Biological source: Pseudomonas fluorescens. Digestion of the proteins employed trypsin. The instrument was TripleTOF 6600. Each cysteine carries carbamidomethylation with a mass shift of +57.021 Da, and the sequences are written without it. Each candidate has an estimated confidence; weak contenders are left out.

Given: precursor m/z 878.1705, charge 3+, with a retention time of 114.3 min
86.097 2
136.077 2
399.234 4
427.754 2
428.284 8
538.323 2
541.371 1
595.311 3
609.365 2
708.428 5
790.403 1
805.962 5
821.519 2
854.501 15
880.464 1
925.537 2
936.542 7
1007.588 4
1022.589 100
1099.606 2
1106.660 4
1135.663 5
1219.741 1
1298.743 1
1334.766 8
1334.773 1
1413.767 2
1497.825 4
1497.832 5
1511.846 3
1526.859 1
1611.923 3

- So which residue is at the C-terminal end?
  Lysine, symbol K.

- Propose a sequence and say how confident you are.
  NKGVPLVLDAVIDYLPAPTDIPAIK (0.99)

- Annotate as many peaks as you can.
  y4 (428.284) | y5 (541.371) | y8 (854.501) | y8++ (427.754) | y9 (925.537) | y10 (1022.589) | y11 (1135.663) | y12 (1298.743) | y13 (1413.767) | y14 (1526.859) | b4 (399.234) | b6 (609.365) | b7 (708.428) | b8 (821.519) | b9 (936.542) | b10 (1007.588) | b11 (1106.660) | b12 (1219.741) | b13 (1334.766) | b14 (1497.832) | b15++ (805.962) | int(PLVLD) (538.323) | int(PAPTDI) (595.311) | Imm-L/I (86.097) | Imm-Y (136.077)

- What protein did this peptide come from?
  Elongation factor G (fusA, A0A5E6TPG5), residues 273 to 297.